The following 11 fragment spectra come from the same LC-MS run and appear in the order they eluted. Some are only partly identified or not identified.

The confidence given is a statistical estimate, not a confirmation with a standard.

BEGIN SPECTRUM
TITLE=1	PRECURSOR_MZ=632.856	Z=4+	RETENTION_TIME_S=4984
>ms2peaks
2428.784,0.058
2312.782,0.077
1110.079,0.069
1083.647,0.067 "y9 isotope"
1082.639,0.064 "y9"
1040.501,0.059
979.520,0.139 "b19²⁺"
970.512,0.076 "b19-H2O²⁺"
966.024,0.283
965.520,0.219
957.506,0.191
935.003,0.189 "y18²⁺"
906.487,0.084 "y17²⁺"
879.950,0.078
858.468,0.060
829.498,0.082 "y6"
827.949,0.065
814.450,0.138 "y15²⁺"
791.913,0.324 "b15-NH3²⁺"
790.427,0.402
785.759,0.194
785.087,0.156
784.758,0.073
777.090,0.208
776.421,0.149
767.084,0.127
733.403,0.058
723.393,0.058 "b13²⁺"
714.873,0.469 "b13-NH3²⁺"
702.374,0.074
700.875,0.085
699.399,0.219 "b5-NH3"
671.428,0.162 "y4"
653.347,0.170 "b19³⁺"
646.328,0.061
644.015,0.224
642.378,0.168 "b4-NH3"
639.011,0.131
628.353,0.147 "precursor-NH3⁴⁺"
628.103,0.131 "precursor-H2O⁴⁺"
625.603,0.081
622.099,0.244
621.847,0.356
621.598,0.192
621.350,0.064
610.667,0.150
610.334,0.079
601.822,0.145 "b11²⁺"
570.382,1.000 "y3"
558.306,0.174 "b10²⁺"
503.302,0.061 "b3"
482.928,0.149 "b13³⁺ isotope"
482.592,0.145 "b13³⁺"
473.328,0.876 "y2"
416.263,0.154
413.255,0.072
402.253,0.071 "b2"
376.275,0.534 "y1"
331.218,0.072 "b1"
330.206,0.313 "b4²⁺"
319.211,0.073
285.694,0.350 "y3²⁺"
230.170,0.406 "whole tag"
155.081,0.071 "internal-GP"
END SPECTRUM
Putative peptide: (+229.16)-TATRGPSGSASSRPGVSATPPK(+229.16) isolated at M+1
Posterior probability: 0.99
Theoretical neutral mass: 2526.3920 Da
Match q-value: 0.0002

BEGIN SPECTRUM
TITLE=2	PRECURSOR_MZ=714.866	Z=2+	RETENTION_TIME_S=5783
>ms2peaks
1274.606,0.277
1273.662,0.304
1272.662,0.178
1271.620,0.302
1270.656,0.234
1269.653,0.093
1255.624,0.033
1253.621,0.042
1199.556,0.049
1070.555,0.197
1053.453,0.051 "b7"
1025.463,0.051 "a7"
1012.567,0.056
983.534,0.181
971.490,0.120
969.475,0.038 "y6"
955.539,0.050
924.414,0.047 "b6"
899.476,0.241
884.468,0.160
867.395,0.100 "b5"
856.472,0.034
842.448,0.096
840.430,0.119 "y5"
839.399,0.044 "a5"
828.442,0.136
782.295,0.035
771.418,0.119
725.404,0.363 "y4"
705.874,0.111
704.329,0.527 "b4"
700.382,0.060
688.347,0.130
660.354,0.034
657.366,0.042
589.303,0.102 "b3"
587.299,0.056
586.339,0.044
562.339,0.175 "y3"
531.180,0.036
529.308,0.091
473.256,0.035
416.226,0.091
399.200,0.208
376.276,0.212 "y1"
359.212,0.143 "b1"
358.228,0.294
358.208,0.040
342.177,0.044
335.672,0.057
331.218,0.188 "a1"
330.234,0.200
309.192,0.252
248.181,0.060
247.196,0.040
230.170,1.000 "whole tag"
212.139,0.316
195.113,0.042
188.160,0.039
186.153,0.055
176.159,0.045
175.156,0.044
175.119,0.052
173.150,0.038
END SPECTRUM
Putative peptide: (+229.16)-ETEDYGEK(+229.16)
Posterior probability: 0.99
Theoretical neutral mass: 1427.7186 Da
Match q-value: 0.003

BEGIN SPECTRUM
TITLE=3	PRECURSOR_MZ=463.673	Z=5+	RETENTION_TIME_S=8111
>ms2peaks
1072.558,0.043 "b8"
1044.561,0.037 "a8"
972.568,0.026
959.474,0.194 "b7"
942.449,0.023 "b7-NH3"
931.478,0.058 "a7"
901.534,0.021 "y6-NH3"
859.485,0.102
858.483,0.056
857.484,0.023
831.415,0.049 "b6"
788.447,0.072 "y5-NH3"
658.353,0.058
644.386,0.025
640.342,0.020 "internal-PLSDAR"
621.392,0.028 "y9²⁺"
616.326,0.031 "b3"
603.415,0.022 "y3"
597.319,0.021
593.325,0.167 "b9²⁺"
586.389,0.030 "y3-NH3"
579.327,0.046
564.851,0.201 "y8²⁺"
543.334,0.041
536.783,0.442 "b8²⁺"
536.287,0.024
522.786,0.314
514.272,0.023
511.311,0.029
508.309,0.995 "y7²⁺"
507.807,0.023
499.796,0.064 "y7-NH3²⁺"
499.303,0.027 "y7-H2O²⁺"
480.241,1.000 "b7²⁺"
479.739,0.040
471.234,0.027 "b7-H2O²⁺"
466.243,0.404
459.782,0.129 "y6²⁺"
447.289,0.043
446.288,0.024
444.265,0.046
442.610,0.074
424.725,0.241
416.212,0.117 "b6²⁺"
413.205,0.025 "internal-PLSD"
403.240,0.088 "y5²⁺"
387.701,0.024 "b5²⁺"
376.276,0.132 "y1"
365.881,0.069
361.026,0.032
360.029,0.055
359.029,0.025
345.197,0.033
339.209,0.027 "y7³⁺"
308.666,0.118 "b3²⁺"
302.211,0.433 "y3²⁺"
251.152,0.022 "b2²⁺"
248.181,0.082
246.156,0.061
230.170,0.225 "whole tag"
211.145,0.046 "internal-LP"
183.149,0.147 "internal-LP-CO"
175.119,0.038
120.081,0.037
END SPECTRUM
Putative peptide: (+229.16)-RDDGTGQLLLPLSDARK(+229.16) isolated at M+1
Posterior probability: 0.98
Theoretical neutral mass: 2312.3218 Da
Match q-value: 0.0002

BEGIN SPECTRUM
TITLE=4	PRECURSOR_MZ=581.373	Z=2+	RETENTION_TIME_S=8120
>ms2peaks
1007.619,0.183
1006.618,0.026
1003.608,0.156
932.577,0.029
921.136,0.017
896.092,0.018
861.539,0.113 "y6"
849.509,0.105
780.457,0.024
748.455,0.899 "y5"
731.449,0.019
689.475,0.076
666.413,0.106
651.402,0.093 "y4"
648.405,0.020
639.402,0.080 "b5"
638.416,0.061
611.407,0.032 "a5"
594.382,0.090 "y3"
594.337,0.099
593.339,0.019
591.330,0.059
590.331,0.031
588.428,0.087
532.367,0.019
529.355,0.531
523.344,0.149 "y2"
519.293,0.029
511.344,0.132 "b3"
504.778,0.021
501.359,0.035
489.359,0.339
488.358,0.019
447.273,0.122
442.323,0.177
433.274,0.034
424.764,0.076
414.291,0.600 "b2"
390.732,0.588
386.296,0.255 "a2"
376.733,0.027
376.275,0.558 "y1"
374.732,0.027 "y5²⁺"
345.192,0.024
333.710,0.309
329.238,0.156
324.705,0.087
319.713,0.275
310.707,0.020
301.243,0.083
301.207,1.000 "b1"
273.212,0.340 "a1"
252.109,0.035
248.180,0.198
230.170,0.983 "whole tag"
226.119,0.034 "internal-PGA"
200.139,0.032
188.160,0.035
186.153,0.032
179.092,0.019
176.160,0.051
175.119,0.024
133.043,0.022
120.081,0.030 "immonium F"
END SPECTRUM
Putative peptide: (+229.16)-ALPGAFK(+229.16)
Posterior probability: 0.99
Theoretical neutral mass: 1160.7323 Da
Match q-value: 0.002

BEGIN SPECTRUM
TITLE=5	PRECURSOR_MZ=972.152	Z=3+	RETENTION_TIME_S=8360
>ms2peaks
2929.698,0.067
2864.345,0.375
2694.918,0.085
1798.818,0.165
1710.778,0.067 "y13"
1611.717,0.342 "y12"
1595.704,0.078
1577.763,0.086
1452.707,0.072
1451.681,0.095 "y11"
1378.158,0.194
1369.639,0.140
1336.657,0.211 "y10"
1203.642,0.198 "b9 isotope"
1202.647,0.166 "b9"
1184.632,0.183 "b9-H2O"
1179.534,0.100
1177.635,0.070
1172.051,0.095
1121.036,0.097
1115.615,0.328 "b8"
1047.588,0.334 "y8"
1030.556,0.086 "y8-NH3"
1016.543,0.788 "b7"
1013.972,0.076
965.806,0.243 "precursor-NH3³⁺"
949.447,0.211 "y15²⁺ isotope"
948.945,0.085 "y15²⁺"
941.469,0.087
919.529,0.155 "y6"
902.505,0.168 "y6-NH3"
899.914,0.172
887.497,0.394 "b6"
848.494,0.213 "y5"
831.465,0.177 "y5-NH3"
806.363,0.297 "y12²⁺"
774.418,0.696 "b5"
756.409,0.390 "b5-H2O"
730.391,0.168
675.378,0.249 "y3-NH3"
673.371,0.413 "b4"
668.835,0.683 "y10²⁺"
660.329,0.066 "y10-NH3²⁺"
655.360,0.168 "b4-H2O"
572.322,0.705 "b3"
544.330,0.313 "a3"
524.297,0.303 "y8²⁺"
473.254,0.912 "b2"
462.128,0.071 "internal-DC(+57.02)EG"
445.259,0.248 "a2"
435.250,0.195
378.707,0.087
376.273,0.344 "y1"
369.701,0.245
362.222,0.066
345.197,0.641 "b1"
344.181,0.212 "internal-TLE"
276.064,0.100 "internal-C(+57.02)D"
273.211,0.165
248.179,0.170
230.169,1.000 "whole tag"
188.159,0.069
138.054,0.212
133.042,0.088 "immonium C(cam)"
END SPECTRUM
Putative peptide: (+229.16)-DQVTTLEVSVC(+57.02)DC(+57.02)EGAAGVC(+57.02)RK(+229.16) isolated at M+2
Posterior probability: 0.99
Theoretical neutral mass: 2911.4244 Da
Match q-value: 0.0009

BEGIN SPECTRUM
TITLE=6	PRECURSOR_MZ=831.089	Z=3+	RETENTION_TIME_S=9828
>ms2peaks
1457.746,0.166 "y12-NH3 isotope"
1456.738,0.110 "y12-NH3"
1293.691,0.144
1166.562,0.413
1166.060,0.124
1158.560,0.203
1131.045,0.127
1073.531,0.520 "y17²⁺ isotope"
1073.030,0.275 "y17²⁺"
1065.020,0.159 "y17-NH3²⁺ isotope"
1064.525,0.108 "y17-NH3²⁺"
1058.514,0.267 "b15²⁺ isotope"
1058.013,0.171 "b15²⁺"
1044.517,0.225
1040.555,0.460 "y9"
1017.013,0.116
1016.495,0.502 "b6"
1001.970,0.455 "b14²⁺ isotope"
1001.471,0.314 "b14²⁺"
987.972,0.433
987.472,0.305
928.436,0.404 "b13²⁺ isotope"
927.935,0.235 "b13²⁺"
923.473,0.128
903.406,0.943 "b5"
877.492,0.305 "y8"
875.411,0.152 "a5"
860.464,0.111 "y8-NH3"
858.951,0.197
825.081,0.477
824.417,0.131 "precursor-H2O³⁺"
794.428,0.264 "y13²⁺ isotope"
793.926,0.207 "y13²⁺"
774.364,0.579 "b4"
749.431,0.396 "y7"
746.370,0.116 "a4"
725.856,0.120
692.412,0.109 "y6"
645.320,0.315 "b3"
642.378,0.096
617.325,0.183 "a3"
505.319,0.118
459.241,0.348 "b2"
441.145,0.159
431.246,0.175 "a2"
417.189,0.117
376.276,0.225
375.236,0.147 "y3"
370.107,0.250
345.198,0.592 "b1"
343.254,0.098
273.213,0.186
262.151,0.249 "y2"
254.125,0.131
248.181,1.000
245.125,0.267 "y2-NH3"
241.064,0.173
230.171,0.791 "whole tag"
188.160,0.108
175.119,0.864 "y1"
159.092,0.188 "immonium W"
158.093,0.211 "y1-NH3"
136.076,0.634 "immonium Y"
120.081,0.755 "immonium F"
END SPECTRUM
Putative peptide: (+229.16)-DNWEELYNRYQGGFLISR isolated at M+2
Posterior probability: 0.99
Theoretical neutral mass: 2488.2338 Da
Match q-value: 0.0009

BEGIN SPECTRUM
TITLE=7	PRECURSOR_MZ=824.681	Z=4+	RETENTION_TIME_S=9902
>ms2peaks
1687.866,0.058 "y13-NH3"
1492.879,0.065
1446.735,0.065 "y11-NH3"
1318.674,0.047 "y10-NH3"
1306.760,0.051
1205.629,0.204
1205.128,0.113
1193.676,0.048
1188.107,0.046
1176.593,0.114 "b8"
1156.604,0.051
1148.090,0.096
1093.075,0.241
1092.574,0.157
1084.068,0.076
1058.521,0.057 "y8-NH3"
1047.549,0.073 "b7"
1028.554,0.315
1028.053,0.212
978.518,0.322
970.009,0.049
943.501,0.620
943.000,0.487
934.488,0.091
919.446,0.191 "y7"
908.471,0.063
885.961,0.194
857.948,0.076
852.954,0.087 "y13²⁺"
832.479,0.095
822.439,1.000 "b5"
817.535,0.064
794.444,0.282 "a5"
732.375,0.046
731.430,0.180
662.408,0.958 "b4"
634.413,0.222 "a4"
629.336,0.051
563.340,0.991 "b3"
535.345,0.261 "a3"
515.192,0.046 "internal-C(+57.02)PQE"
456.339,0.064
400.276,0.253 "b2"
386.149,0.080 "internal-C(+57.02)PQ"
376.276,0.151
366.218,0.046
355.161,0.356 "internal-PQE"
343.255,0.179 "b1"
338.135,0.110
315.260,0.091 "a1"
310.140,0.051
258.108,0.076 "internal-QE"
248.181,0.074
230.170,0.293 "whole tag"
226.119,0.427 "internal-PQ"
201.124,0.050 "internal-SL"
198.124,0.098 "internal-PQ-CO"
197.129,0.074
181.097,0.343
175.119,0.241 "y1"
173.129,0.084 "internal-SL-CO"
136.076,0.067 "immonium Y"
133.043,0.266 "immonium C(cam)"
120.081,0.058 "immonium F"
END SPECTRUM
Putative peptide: (+229.16)-LGYVC(+57.02)PQEVAPM(+15.99)LQQFIRPWC(+57.02)TSLR isolated at M+1
Posterior probability: 0.75
Could also be: (+229.16)-LGYVC(+57.02)PQEVAP(+15.99)MLQQFIRPWC(+57.02)TSLR isolated at M+1 (confidence 0.15)

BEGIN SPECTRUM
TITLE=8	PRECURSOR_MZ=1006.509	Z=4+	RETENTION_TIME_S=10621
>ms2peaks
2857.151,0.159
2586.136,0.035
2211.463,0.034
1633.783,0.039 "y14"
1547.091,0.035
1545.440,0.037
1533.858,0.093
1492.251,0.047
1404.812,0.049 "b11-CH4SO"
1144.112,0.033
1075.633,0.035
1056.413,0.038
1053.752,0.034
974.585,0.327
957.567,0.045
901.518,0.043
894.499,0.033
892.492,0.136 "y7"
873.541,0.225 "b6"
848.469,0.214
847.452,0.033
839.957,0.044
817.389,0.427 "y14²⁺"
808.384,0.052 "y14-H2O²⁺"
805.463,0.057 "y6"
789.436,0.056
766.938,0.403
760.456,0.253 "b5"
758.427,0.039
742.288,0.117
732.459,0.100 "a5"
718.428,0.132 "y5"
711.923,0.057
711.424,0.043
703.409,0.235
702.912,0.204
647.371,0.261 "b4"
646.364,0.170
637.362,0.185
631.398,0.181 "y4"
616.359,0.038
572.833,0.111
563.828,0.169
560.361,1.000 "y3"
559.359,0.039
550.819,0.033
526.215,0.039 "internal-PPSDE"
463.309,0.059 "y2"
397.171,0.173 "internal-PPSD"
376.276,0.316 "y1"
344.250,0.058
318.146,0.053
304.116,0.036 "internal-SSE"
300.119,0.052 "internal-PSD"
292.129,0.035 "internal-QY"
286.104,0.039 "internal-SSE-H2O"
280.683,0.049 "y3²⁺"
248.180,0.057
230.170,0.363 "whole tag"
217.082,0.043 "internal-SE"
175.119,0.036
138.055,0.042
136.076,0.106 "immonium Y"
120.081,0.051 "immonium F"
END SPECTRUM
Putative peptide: (+229.16)-GFVNILM(+15.99)TSFLQYISSEVNPPSDETDSSSAPSK(+229.16) isolated at M+1
Posterior probability: 0.85
Could also be: something else (confidence 0.15)
Theoretical neutral mass: 4020.9920 Da
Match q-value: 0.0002

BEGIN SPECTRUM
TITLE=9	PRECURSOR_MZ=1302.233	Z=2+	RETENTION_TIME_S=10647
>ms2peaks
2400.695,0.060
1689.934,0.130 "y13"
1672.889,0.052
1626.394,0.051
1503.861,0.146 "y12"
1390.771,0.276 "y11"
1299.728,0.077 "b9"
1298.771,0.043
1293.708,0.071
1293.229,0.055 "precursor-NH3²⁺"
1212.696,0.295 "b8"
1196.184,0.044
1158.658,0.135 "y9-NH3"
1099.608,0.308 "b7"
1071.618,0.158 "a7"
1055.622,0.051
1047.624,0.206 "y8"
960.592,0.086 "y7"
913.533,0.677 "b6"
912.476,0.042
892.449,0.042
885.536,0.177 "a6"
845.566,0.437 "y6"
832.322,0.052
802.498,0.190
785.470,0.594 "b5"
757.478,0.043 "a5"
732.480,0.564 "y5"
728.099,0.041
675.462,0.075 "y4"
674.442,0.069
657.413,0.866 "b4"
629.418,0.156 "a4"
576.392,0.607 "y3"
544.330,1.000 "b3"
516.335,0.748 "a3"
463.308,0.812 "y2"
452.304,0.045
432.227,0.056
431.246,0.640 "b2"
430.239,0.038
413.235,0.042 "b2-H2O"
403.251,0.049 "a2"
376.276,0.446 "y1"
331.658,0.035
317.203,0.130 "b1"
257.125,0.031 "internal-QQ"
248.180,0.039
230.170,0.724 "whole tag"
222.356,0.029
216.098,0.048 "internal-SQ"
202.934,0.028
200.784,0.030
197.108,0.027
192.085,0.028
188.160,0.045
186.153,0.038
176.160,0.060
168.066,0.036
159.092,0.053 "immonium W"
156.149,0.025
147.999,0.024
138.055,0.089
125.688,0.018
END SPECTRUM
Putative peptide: (+229.16)-SNLIQQWLSQQSDLGVISK(+229.16) isolated at M+1
Posterior probability: 0.99
Theoretical neutral mass: 2601.4532 Da
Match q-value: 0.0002

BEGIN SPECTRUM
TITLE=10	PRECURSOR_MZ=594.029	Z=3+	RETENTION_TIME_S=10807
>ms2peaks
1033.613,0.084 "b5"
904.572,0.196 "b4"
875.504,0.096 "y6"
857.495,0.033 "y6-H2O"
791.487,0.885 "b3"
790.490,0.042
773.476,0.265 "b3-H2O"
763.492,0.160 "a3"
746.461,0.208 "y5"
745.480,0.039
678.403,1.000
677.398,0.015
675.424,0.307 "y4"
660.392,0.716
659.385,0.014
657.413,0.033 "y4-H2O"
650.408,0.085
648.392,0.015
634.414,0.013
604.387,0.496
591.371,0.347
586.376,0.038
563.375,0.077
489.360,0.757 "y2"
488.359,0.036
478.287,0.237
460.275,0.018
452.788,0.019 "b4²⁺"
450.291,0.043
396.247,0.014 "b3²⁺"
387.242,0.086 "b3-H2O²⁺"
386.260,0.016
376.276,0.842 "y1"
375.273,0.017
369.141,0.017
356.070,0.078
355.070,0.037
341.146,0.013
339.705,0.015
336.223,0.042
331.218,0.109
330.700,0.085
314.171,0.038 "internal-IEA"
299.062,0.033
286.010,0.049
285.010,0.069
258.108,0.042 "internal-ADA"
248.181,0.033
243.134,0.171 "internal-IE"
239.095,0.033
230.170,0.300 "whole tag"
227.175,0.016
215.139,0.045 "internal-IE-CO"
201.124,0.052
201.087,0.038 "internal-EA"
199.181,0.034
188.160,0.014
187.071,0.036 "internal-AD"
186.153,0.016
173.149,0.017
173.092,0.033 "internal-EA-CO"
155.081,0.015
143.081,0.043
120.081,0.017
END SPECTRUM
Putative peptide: (+229.16)-K(+229.16)M(+15.99)GIEADAIK(+229.16) isolated at M+1
Posterior probability: 0.75
Could also be: something else (confidence 0.25)

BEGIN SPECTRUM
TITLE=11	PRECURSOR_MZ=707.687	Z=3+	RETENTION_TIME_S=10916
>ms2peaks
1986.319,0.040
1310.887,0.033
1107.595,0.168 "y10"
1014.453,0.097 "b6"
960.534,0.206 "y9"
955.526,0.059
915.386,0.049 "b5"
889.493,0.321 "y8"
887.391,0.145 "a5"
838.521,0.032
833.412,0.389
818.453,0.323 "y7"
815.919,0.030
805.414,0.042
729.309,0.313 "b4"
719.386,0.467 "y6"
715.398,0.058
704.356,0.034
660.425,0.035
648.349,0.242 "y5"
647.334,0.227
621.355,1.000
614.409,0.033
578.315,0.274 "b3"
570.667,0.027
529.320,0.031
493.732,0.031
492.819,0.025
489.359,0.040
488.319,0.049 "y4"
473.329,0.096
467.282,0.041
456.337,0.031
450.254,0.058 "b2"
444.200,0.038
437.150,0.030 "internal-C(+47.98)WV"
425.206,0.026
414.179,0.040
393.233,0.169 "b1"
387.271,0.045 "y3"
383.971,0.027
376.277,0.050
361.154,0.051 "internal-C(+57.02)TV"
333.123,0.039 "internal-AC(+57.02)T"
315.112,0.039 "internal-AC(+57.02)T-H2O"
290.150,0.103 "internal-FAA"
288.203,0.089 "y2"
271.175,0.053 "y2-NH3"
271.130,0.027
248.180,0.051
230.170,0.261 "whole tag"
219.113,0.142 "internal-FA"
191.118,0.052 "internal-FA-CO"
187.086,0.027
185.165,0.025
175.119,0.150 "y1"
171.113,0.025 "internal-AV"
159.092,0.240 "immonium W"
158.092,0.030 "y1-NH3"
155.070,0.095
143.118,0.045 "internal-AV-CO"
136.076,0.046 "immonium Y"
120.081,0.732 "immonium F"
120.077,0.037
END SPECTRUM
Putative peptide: (+229.16)-YGQC(+47.98)WVFAAVAC(+57.02)TVLR
Posterior probability: 0.90
Theoretical neutral mass: 2120.0386 Da

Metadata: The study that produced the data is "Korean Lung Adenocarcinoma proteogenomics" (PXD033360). Sample from Homo sapiens. The digest was prepared with trypsin. Instrument: Q Exactive (fragmentation by HCD).